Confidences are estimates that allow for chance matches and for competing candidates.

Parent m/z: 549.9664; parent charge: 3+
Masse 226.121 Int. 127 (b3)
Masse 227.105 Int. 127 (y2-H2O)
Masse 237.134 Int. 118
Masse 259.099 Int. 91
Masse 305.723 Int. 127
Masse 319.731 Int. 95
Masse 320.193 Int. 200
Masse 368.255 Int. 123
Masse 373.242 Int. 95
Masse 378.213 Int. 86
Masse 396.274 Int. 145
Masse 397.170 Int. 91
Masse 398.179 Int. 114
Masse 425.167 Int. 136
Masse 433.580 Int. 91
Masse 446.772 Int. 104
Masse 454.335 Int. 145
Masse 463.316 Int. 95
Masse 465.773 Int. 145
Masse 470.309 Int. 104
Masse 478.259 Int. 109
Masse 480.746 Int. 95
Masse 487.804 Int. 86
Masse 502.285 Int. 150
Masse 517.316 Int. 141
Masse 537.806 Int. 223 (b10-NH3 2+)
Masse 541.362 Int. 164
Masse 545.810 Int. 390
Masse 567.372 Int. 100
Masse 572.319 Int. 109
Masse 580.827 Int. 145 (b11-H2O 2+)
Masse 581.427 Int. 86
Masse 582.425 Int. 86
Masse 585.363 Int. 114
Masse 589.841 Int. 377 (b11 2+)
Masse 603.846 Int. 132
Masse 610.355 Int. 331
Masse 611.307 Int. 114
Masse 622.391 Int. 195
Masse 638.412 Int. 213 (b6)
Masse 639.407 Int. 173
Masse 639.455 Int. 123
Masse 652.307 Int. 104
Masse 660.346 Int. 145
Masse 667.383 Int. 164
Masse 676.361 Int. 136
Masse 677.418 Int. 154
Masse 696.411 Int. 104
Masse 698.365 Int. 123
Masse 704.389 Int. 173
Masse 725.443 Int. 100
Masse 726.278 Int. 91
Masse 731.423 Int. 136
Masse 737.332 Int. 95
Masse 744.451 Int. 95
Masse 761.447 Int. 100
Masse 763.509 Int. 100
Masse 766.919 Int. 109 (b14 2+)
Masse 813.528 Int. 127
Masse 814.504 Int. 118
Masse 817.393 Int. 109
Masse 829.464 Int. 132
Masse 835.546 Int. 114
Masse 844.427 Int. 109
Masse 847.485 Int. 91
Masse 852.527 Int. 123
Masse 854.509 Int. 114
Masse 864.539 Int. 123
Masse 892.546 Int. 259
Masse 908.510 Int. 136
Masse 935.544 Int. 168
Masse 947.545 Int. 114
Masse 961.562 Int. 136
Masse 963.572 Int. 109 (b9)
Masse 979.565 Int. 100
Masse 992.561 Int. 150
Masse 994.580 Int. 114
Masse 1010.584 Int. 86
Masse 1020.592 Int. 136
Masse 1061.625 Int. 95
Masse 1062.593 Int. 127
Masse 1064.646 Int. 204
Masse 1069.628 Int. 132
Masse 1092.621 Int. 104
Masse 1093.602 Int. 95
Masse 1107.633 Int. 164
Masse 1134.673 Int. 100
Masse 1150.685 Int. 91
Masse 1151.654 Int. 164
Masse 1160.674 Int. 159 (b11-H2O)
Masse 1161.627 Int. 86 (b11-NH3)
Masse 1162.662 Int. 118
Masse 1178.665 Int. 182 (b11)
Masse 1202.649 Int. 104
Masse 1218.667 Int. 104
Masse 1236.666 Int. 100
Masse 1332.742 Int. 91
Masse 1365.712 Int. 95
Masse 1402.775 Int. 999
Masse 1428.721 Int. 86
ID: APGKKRPVEQSPQEP
P(correct): 90%
PTMs: none | Calculated mass: 1646.8740 Da | Error: +2.0 ppm | Cleavages seen: 5 of 14 | Observed mass: 1646.877 Da | Order not fixed by the main ion series: A1-G3, K4-R6, P7-E9, Q10-S11, P12-E14

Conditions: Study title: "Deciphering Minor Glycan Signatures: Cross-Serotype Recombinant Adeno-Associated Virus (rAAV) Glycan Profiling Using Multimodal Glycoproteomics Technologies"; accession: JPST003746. Recorded for this sample: organism: adeno-associated virus (recombinant vector); material: purified recombinant AAV vector preparation. Digestion of the proteins employed Asp-N. Mass spectrometer: timsTOF fleX MALDI-2.